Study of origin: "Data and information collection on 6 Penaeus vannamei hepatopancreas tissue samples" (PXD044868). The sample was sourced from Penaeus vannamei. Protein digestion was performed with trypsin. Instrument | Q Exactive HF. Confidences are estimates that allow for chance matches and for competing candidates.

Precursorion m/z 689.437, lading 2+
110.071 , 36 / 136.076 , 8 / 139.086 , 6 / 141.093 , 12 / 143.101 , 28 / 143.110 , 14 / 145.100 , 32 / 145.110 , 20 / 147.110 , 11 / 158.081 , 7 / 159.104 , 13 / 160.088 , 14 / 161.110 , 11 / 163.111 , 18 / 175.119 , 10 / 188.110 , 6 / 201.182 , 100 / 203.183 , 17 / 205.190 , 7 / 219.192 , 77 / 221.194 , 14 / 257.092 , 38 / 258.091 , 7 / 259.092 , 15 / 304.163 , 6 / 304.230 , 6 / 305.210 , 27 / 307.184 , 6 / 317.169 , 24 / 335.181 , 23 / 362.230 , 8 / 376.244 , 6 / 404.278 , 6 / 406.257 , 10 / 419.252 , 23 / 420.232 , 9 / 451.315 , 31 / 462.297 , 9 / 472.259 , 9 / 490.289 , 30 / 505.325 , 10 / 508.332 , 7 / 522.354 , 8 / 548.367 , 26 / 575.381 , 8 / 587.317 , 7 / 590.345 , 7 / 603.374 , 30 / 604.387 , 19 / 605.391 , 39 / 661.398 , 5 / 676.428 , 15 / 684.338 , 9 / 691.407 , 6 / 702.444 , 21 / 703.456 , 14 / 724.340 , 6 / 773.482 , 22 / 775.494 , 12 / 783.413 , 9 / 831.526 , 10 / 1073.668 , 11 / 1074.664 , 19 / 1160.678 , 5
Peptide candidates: {"[iTRAQ8plex]-NAIVAPGK[iTRAQ8plex]": "confident, 99%"}
PTMs: an iTRAQ 8-plex tag on the N-terminus and an iTRAQ 8-plex tag on K8 | Intensity explained: 25% | Backbone bonds with an ion: 7 of 7 | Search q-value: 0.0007 | Specificity: one end was not made by the enzyme
Marked peaks: {"305.210": "whole tag", "419.252": "b1", "451.315": "y1", "462.297": "a2", "490.289": "b2", "508.332": "y2", "575.381": "a3", "603.374": "b3", "605.391": "y3", "676.428": "y4", "702.444": "b4", "773.482": "b5", "775.494": "y5"}